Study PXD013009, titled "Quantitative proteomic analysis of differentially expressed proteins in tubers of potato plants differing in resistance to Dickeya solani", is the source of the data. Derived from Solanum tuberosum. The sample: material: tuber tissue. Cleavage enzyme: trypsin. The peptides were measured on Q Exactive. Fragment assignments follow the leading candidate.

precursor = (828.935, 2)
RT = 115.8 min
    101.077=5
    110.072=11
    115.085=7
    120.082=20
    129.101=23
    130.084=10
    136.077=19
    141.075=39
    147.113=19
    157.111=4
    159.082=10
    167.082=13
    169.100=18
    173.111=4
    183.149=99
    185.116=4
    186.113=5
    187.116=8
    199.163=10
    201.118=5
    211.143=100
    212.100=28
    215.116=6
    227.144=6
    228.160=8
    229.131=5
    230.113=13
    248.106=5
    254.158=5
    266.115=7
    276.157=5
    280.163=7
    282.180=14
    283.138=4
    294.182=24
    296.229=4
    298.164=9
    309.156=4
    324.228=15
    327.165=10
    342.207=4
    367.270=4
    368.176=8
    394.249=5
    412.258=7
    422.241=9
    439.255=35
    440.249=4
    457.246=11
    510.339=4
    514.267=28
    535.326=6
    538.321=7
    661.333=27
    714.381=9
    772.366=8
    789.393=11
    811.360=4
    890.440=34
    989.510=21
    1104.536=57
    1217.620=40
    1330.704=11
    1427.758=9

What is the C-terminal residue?
K (lysine).

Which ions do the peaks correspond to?
147.113 → y(1)
294.182 → y(2)
457.246 → y(3)
514.267 → y(4)
661.333 → y(5)
789.393 → y(6)
890.440 → y(7)
989.510 → y(8)
1104.536 → y(9)
1217.620 → y(10)
1330.704 → y(11)
1427.758 → y(12)
714.381 → y(12) 2+
230.113 → b(3)
327.165 → b(4)
440.249 → b(5)
129.101 → y(1)-H2O
130.084 → y(1)-NH3
772.366 → y(6)-NH3
212.100 → b(3)-H2O
309.156 → b(4)-H2O
422.241 → b(5)-H2O
535.326 → b(6)-H2O
412.258 → a(5)
183.149 → internal PL-CO
211.143 → internal PL
282.180 → internal APL
324.228 → internal PLI
439.255 → internal PLID
538.321 → internal PLIDV
120.082 → immonium F
136.077 → immonium Y

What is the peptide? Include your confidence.
GTAPLIDVTQFGYFK, very high, 99%